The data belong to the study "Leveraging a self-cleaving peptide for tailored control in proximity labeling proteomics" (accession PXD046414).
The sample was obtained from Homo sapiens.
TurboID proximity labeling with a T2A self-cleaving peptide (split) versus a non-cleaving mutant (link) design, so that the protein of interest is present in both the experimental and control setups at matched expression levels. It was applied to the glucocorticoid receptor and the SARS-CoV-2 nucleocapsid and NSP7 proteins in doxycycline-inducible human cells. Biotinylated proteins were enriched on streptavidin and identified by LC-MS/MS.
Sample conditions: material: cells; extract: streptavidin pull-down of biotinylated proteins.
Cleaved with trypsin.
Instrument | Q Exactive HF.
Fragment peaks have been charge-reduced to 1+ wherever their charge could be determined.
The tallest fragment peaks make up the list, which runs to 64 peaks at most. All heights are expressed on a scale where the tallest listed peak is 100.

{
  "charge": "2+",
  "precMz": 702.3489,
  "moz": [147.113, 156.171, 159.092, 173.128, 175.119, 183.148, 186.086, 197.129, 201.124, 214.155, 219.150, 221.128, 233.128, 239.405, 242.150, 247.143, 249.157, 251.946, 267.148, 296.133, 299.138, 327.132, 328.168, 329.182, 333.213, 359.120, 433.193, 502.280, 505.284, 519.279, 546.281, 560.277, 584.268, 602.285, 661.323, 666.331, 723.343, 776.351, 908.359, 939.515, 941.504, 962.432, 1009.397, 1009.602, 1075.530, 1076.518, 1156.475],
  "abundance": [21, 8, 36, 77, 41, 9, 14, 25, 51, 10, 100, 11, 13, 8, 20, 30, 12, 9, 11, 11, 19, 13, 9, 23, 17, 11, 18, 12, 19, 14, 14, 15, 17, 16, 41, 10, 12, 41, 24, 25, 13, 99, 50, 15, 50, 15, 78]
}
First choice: SLQLWDTAGQER
Confidence in the match: high, 99%
Other contenders: none in contention
PTMs: none
Chemical formula: C60H94N18O21
Precursor error: -0.6 ppm
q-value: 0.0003
Residues whose order the peaks leave open: S1-L2, A8-E11
Peak assignments:
159.092	imm W
173.128	a2
175.119	y1
186.086	internal-GQ
201.124	b2
214.155	internal-LQ-CO
242.150	internal-LQ
329.182	b3
560.277	y5
602.285	y10++
661.323	y6
776.351	y7
962.432	y8
1075.530	y9